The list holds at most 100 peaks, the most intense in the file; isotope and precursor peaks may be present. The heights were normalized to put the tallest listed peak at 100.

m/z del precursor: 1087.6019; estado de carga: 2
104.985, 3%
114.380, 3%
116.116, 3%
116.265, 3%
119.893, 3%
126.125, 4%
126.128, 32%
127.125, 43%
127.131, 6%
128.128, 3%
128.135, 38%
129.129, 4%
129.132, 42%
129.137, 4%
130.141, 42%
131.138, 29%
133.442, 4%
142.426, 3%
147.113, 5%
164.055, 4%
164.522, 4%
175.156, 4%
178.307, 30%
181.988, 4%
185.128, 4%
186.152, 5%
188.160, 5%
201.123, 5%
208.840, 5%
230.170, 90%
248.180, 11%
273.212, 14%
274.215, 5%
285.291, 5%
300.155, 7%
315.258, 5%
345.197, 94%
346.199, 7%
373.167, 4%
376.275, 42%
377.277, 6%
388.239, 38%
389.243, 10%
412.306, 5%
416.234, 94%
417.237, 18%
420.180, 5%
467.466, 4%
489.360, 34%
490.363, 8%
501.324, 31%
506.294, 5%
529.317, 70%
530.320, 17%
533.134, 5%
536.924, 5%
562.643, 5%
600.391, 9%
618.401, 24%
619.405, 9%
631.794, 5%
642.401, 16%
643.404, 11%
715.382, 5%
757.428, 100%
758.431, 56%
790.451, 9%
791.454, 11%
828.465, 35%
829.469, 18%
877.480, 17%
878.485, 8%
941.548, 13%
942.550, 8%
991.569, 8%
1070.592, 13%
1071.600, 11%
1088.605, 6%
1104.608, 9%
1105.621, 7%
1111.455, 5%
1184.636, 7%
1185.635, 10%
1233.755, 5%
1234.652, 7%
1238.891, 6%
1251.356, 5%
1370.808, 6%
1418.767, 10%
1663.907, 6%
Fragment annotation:
376.275  y1 +K[+229.1629]
489.360  y2 +L
618.401  y3 +E
790.451  y5 +GD
877.480  y6 +S
1104.608  y8 +NL
345.197  b1 +[+229.1629]-D
416.234  b2 +A
529.317  b3 +I
642.401  b4 +L
757.428  b5 +D
828.465  b6 +A
941.548  b7 +L
1070.592  b8 +E
1184.636  b9 +N
600.391  y3-18
388.239  a2
501.324  a3
185.128  internal AI
201.123  internal LS
300.155  internal LDA
230.170  intact tag
126.125  reporter
126.128  reporter
127.125  reporter
127.131  reporter
128.128  reporter
128.135  reporter
129.129  reporter
129.132  reporter
129.137  reporter
130.141  reporter
131.138  reporter
346.199  b1 isotope
377.277  y1 isotope
389.243  a2 isotope
417.237  b2 isotope
490.363  y2 isotope
530.320  b3 isotope
619.405  y3 isotope
643.404  b4 isotope
758.431  b5 isotope
829.469  b6 isotope
878.485  y6 isotope
942.550  b7 isotope
1071.600  b8 isotope
1185.635  b9 isotope
Call: [+229.1629]-DAILDALENLSGDELK[+229.1629]
Confidence: near certain, 99%
PTMs: a TMT 6/10/11-plex tag on the N-terminus and a TMT 6/10/11-plex tag on K16
Molecular formula: C89[13C]8H162N20[15N]2O33
Intensity explained: 83%
Bond coverage: 14 of 15
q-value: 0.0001
Protein match: Apoptosis-associated speck-like protein containing a CARD (Pycard, Q9EPB4)
Position in protein: 6-21
Organism: Mus musculus
Measured neutral mass: 2173.189 Da
Order not shown by the fragments: G12-D13

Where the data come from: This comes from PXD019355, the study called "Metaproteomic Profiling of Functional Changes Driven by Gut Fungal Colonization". Sample: Mus musculus. Sample conditions: material: jejunal tissue. For digestion, trypsin was used. The peptide ions were fragmented by HCD; the mass spectrometer was Orbitrap Fusion Lumos.